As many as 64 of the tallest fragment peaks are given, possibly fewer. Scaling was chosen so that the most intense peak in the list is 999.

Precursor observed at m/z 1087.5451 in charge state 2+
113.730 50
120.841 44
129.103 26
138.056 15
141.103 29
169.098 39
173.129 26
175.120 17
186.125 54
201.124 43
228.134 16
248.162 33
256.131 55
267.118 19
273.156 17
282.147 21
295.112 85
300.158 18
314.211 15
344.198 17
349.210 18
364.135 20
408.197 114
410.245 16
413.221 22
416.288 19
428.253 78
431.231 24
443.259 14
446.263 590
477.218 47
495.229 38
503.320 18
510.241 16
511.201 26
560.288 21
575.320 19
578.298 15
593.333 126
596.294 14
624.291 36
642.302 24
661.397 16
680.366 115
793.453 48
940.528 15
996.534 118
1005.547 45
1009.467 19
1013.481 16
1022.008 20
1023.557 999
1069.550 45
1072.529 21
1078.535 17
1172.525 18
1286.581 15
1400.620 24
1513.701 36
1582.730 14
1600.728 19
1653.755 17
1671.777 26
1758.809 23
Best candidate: SLLEGQEDHYNNLSASK[Carbamidomethyl]VL
Assignment confidence: about even, 40%
Other possibilities: something else (about even, 60%)
Observed mass: 2173.076 Da
Peak identities: [(173.13, "a2"), (201.12, "b2"), (314.21, "b3"), (416.29, "y3"), (443.26, "b4"), (503.32, "y4"), (661.40, "y6"), (1009.47, "b9"), (1013.48, "b18-NH3^2+"), (1022.01, "b18^2+"), (1078.54, "p-H2O^2+"), (1172.53, "b10"), (1286.58, "b11"), (1400.62, "b12"), (1513.70, "b13"), (1582.73, "b14-H2O"), (1600.73, "b14"), (1653.76, "b15-H2O"), (1671.78, "b15"), (1758.81, "b16")]

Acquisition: Source organism: Homo sapiens. Protein digestion was performed with trypsin. Instrument of acquisition: Q Exactive HF.